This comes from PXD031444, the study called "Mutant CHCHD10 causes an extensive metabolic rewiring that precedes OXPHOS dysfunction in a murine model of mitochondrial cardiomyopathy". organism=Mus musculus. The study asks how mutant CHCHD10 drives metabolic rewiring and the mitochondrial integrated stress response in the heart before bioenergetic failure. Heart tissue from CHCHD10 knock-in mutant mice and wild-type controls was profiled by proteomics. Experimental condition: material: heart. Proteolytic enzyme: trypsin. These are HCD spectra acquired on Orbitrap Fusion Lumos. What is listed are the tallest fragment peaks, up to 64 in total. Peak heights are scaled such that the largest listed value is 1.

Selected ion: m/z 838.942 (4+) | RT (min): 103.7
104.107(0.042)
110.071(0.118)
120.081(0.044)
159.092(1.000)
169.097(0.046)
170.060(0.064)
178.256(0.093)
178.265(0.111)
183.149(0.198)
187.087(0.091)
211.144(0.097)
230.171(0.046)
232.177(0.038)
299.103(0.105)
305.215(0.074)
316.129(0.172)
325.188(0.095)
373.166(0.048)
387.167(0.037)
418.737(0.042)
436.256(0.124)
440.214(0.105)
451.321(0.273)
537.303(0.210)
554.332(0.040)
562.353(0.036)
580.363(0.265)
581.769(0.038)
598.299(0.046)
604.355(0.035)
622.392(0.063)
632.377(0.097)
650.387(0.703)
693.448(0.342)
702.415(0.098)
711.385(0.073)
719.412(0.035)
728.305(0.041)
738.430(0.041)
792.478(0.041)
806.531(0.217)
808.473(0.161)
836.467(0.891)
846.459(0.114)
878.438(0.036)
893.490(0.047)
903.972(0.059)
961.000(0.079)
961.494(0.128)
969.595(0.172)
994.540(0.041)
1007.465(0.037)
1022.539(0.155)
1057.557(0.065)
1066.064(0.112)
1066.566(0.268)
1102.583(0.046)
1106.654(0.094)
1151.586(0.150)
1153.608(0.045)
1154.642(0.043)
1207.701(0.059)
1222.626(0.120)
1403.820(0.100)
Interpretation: [TMTpro]-MTLWWEAPLNDGC[Carbamidomethyl]APVTHYIIEK[TMTpro] - almost certain
Intensity explained: 86%
Bonds covered: 18 of 22
Protein: Titin (Ttn, A2ASS6)
Location: 29858-29880
Precursor neutral mass: 3351.739 Da
Fragment ions:
104.107(0.042) = n/a
110.071(0.118) = imm H
120.081(0.044) = n/a
159.092(1.000) = imm W
169.097(0.046) = int AP
170.060(0.064) = n/a
178.256(0.093) = n/a
178.265(0.111) = n/a
183.149(0.198) = int PL-CO
187.087(0.091) = n/a
211.144(0.097) = int PL
230.171(0.046) = n/a
232.177(0.038) = n/a
299.103(0.105) = n/a
305.215(0.074) = cleaved tag
316.129(0.172) = int WE
325.188(0.095) = int PLN
373.166(0.048) = int WW
387.167(0.037) = int WEA
418.737(0.042) = n/a
436.256(0.124) = b1
440.214(0.105) = int PLND
451.321(0.273) = y1
537.303(0.210) = b2
554.332(0.040) = n/a
562.353(0.036) = y2-H2O
580.363(0.265) = y2
581.769(0.038) = n/a
598.299(0.046) = int PVTHY
604.355(0.035) = y7(2+)
622.392(0.063) = a3
632.377(0.097) = b3-H2O
650.387(0.703) = b3
693.448(0.342) = y3
702.415(0.098) = y9(2+)
711.385(0.073) = int PVTHYI
719.412(0.035) = n/a
728.305(0.041) = n/a
738.430(0.041) = n/a
792.478(0.041) = n/a
806.531(0.217) = y4
808.473(0.161) = a4
836.467(0.891) = b4
846.459(0.114) = y12(2+)
878.438(0.036) = n/a
893.490(0.047) = n/a
903.972(0.059) = y13(2+)
961.000(0.079) = y14(2+)
961.494(0.128) = y14(2+) isotope
969.595(0.172) = y5
994.540(0.041) = n/a
1007.465(0.037) = n/a
1022.539(0.155) = b5
1057.557(0.065) = y16-NH3(2+)
1066.064(0.112) = y16(2+)
1066.566(0.268) = y16(2+) isotope
1102.583(0.046) = n/a
1106.654(0.094) = y6
1151.586(0.150) = b6
1153.608(0.045) = n/a
1154.642(0.043) = n/a
1207.701(0.059) = y7
1222.626(0.120) = b7
1403.820(0.100) = y9